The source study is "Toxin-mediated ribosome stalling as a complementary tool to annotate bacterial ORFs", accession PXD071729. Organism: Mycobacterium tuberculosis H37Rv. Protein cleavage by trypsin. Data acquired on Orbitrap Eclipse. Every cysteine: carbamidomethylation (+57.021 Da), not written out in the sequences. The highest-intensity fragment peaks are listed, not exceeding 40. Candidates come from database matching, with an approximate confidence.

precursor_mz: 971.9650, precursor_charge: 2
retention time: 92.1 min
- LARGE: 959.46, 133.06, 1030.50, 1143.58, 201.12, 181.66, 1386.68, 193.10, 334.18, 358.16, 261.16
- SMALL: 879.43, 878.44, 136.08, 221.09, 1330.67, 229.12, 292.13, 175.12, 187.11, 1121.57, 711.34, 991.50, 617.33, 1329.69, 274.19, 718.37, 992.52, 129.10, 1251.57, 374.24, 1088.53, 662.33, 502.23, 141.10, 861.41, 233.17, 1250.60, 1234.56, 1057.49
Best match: DIEAQGWIAPAECVEVR [highly likely, 90%]
PTMs: only the fixed ones
Elemental formula: C84H131N23O28S
Precursor mass error: -5.2 ppm
Share of listed intensity explained: 42%
Bonds covered: 9 of 16
Fragment matches:
175.12,y1
274.19,y2
662.33,y5
959.46,y8
1030.50,y9
1143.58,y10
1386.68,y12
229.12,b2
358.16,b3
201.12,a2